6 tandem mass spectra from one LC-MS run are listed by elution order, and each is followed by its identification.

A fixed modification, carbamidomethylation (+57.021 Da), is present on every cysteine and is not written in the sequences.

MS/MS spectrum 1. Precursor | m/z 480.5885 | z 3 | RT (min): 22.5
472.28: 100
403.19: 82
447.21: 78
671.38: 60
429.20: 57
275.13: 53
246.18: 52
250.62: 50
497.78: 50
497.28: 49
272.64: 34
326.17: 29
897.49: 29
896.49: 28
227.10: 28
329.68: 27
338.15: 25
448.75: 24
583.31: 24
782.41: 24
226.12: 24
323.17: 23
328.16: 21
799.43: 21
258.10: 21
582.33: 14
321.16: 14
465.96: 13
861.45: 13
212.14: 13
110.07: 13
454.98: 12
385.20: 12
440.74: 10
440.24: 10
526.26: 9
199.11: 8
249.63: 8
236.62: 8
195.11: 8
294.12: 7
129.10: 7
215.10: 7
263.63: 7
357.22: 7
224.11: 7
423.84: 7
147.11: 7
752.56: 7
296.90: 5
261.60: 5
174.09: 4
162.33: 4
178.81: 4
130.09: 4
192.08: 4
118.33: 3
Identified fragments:
- imm H, 110.07
- y1-18, 129.10
- y1-17, 130.09
- y1, 147.11
- int PP, 195.11
- int TP, 199.11
- b4-18^2, 215.10
- b4^2, 224.11
- int PQ, 226.12
- int PE, 227.10
- y2, 246.18
- b5-18^2, 263.63
- b5^2, 272.64
- b2, 275.13
- b6^2, 321.16
- int PPQ, 323.17
- int PEV, 326.17
- b3-18, 328.16
- y3-18, 357.22
- b7^2, 385.20
- b4-18, 429.20
- y8-17^2, 440.24
- y8-17^2 isotope, 440.74
- b4, 447.21
- y8^2, 448.75
- y4, 472.28
- y9^2, 497.28
- y9^2 isotope, 497.78
- b5-18, 526.26
- y5-18, 582.33
- y11^2, 583.31
- y6, 671.38
- y7-17, 782.41
- y7, 799.43
- y8, 896.49
- y8 isotope, 897.49
Sequence: HHATPPQAQPEVK
Est. probability: 99%
Organism: Homo sapiens; Measured neutral mass: 1438.744 Da; Order taken from the database: A3-T4, A8-Q9, P10-E11

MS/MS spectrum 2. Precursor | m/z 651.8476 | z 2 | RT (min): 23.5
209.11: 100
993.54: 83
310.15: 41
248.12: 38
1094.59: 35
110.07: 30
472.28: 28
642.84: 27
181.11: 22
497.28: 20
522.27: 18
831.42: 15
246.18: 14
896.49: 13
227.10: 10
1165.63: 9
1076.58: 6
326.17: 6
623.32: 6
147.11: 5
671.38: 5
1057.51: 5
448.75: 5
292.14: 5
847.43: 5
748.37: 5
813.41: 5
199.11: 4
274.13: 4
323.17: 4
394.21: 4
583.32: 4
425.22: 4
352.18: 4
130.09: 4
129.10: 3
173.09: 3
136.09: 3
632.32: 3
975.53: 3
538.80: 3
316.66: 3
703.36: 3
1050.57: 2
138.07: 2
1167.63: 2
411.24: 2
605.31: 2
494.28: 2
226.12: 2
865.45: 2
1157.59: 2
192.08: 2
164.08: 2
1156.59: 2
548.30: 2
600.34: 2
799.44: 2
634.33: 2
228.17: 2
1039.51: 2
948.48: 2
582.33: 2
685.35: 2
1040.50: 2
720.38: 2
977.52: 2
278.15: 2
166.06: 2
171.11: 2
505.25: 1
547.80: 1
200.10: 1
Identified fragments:
- imm H, 110.07
- y1-18, 129.10
- y1-17, 130.09
- y1, 147.11
- int TP-28, 171.11
- int AT, 173.09
- a2, 181.11
- int TP, 199.11
- int QA, 200.10
- b2, 209.11
- int PQ, 226.12
- int PE, 227.10
- y2-18, 228.17
- y2, 246.18
- b3-18, 292.14
- b3, 310.15
- b6^2, 316.66
- int PPQ, 323.17
- int PEV, 326.17
- b7^2, 352.18
- int PPQA, 394.21
- int PQAQ, 425.22
- y8^2, 448.75
- y4, 472.28
- y9^2, 497.28
- int PPQAQ, 522.27
- y10-18^2, 538.80
- y10^2, 547.80
- y5-18, 582.33
- y11^2, 583.32
- y5, 600.34
- b6, 632.32
- precursor-18^2, 642.84
- y6, 671.38
- b7-18, 685.35
- b7, 703.36
- y7, 799.44
- b8-18, 813.41
- b8, 831.42
- y8, 896.49
- y9-18, 975.53
- y9, 993.54
- b10-18, 1039.51
- b10-17, 1040.50
- b10, 1057.51
- y10-18, 1076.58
- y10, 1094.59
- b11, 1156.59
- b11 isotope, 1157.59
- y11, 1165.63
Sequence: HATPPQAQPEVK
Est. probability: 99%
Organism: Homo sapiens; Measured neutral mass: 1301.681 Da; Order taken from the database: P9-E10

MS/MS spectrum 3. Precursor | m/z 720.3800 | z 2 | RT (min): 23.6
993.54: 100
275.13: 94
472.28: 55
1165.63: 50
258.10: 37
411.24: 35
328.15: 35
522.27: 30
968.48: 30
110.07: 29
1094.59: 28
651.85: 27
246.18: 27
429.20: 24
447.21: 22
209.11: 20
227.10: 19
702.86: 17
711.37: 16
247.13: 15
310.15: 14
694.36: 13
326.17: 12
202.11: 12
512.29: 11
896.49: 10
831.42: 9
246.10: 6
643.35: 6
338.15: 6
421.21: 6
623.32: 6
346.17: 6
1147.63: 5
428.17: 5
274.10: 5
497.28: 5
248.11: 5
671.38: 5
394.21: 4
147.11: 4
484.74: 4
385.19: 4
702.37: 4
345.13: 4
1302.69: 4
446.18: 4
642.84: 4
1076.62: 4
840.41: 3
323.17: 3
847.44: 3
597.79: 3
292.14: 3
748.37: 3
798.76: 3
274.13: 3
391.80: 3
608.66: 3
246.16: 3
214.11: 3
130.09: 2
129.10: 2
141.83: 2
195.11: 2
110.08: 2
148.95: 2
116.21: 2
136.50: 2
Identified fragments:
- imm H, 110.07
- y1-18, 129.10
- y1-17, 130.09
- y1, 147.11
- int PP, 195.11
- int HA, 209.11
- int PE, 227.10
- y2, 246.18
- a2, 247.13
- b2, 275.13
- int HAT-18, 292.14
- int HAT, 310.15
- int PPQ, 323.17
- int PEV, 326.17
- b3-18, 328.15
- b3, 346.17
- b7^2, 385.19
- int PPQA, 394.21
- b4-18, 429.20
- b4, 447.21
- y4, 472.28
- b9^2, 484.74
- y9^2, 497.28
- int PPQAQ, 522.27
- b11^2, 597.79
- y12-18^2, 642.84
- y12^2, 651.85
- y6, 671.38
- precursor-18^2, 711.37
- b8, 840.41
- y8, 896.49
- b9, 968.48
- y9, 993.54
- y10, 1094.59
- y11-18, 1147.63
- y11, 1165.63
- y12, 1302.69
Sequence: HHATPPQAQPEVK
Est. probability: 99%
Organism: Homo sapiens; Measured neutral mass: 1438.745 Da; Order taken from the database: P6-Q7, P10-E11

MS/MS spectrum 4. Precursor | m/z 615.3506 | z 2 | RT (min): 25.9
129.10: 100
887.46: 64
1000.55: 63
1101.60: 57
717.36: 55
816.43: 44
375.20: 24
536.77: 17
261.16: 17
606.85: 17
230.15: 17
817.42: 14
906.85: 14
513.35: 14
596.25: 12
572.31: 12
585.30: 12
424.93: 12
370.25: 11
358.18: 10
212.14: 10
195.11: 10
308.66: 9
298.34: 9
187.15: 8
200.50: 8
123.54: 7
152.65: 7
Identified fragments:
- y1-18, 129.10
- b2-18, 212.14
- b2, 230.15
- y3, 261.16
- y4-17, 358.18
- y4, 375.20
- y7, 717.36
- y8, 816.43
- y9, 887.46
- y10, 1000.55
- y11, 1101.60
Sequence: KTLAVDQVNGGK
Est. probability: 99%
Organism: Homo sapiens; Measured neutral mass: 1228.687 Da; Order taken from the database: D6-V8, G10-K12

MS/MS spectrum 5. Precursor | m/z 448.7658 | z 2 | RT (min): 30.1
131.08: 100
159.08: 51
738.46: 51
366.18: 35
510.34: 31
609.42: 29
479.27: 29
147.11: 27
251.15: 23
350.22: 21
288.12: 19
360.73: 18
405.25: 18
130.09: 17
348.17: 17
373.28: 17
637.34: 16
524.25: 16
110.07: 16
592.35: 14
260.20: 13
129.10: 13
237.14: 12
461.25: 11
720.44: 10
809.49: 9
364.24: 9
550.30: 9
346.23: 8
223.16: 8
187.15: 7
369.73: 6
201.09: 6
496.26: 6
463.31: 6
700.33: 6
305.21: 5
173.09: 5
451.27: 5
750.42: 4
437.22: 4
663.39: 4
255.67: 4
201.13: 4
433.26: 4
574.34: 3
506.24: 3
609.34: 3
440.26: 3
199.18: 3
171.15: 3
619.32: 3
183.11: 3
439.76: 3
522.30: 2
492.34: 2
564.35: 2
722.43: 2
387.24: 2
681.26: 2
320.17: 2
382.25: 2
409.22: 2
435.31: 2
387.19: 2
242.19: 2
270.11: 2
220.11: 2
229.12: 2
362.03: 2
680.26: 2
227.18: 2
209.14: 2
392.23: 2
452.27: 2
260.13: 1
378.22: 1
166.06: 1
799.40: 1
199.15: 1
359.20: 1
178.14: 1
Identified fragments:
- imm H, 110.07
- y1-18, 129.10
- y1-17, 130.09
- a2, 131.08
- y1, 147.11
- b2, 159.08
- int AE-28, 173.09
- int LI-28, 199.18
- int AE, 201.09
- int EV-28, 201.13
- int VH-28, 209.14
- int HL-28, 223.16
- int LI, 227.18
- int EV, 229.12
- int VH, 237.14
- y2-18, 242.19
- int HL, 251.15
- y4^2, 255.67
- a3, 260.13
- y2, 260.20
- b3-18, 270.11
- b3, 288.12
- y5^2, 305.21
- int EVH-18, 348.17
- int VHL, 350.22
- a4, 359.20
- y6-18^2, 360.73
- int HLI, 364.24
- int EVH, 366.18
- y6^2, 369.73
- y3, 373.28
- b4, 387.19
- y7^2, 405.25
- int AEVH, 437.22
- precursor-18^2, 439.76
- precursor-18^2 isotope, 440.26
- int VHLI, 463.31
- int EVHL, 479.27
- y4-18, 492.34
- a5, 496.26
- b5-18, 506.24
- y4, 510.34
- b5, 524.25
- a6, 609.34
- y5, 609.42
- b6-18, 619.32
- b6, 637.34
- y6-18, 720.44
- y6, 738.46
- b7, 750.42
- y7, 809.49
Sequence: SAEVHLIK
Est. probability: 99%
Organism: Homo sapiens; Measured neutral mass: 895.517 Da; Order taken from the database: none

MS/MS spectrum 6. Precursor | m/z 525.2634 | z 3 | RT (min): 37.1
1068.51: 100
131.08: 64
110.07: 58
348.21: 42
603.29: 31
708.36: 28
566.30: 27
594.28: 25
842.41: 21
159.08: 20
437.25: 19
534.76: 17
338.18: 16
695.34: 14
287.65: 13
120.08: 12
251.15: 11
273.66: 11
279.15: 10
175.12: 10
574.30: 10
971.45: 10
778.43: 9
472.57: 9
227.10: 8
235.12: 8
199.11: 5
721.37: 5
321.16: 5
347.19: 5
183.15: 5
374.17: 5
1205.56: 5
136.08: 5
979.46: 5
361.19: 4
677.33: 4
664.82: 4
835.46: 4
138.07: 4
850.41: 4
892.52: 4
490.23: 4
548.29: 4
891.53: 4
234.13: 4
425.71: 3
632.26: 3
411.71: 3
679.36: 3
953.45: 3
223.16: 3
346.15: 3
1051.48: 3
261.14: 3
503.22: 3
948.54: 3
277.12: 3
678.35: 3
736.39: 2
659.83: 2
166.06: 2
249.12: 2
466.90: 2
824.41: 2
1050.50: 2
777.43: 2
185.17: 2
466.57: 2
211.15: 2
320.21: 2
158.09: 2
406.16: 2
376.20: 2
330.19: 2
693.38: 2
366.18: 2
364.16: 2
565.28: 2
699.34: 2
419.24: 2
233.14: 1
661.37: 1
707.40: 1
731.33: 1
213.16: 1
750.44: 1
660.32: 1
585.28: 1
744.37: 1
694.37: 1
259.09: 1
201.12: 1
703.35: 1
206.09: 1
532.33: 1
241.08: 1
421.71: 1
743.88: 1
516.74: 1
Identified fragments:
- imm H, 110.07
- imm F, 120.08
- a2, 131.08
- imm Y, 136.08
- y1-17, 158.09
- b2, 159.08
- y1, 175.12
- int PL-28, 183.15
- int PE-28, 199.11
- int PL, 211.15
- int LH-28, 223.16
- int PE, 227.10
- int HP, 235.12
- int EE-18, 241.08
- int EF-28, 249.12
- int LH, 251.15
- int EE, 259.09
- int EF, 277.12
- y2-17, 321.16
- y2, 338.18
- int PLH, 348.21
- int HPE, 364.16
- int PEF, 374.17
- int EFE, 406.16
- y3-18, 419.24
- y6^2, 421.71
- y3, 437.25
- y11^3, 472.57
- int PEFE, 503.22
- y8^2, 534.76
- y4-18, 548.29
- y4, 566.30
- int PLHPE, 574.30
- y9-18^2, 594.28
- y9^2, 603.29
- int PEFEE, 632.26
- y10^2, 659.83
- y5-18, 677.33
- y5, 695.34
- y11^2, 708.36
- int PLHPEF, 721.37
- int PEFEEV, 731.33
- y12^2, 743.88
- y6-18, 824.41
- y6, 842.41
- y7-18, 953.45
- y7, 971.45
- y8-18, 1050.50
- y8-17, 1051.48
- y8, 1068.51
- y9, 1205.56
Sequence: SAPLHPEFEEVYR
Est. probability: 99%
Organism: Homo sapiens; Measured neutral mass: 1572.768 Da; Order taken from the database: none

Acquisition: The biological material was derived from Homo sapiens. Tandem mass spectra were obtained by HCD.